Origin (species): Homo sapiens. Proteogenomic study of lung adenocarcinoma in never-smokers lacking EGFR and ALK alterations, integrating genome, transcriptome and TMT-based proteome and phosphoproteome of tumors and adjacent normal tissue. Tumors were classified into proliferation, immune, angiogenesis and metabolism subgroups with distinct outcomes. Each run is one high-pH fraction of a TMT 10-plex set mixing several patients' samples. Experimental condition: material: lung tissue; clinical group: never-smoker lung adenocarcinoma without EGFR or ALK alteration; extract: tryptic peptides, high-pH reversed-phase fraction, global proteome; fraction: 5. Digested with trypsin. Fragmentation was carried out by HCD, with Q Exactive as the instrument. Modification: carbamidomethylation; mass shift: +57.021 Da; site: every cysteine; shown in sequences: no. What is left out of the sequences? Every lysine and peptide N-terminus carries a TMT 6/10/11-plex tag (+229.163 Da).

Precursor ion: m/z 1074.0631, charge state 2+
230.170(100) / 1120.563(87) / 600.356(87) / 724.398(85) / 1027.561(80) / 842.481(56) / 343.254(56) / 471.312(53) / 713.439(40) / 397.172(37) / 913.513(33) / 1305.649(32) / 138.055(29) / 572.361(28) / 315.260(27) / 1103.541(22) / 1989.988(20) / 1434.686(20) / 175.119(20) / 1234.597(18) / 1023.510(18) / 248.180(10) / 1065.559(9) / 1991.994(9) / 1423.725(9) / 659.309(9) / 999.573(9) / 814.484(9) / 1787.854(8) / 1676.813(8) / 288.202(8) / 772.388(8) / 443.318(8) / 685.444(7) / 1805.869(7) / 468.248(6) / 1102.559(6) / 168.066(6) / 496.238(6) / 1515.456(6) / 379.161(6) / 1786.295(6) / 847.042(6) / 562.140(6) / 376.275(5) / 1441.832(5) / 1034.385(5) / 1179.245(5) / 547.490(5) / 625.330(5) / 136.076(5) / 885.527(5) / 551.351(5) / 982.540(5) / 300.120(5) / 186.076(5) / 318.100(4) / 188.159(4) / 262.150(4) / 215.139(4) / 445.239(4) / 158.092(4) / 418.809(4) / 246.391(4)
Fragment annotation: y1 +R at 175.119, y2 +S at 262.150, y5 +YLS at 625.330, y6 +V at 724.398, y9 +PSD at 1023.510, y10 +P at 1120.563, y11 +N at 1234.597, y12 +A at 1305.649, y13 +E at 1434.686, y15 +EL at 1676.813, b1 +L at 343.254, b2 +Q at 471.312, b3 +E at 600.356, b4 +L at 713.439, b5 +E at 842.481, b6 +A at 913.513, b7 +N at 1027.561, b11 at 1423.725, y1-17 at 158.092, y4-17 at 445.239, y10-18 at 1102.559, y10-17 at 1103.541, y16-17 at 1787.854, a1 at 315.260, a2 at 443.318, a3 at 572.361, a4 at 685.444, a5 at 814.484, a6 at 885.527, a7 at 999.573, internal PSD at 300.120, internal PPSD at 397.172, internal PPSDV at 496.238, imm Y at 136.076, intact tag at 230.170
Suggested sequence: LQELEANPPSDVYLSSR
Reliability: firm, 99%
Mods: only the fixed ones
Formula: C91[13C]4H152N23[15N]O32
Error: +0.3 ppm
Explained intensity: 82%
Backbone bonds with an ion: 12 of 16
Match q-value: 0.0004
Source protein: Lysine-specific histone demethylase 1A (KDM1A, O60341)
Organism: Homo sapiens
Neutral mass: 2146.112 Da
Stretches of unproven order: P9-D11, Y13-S15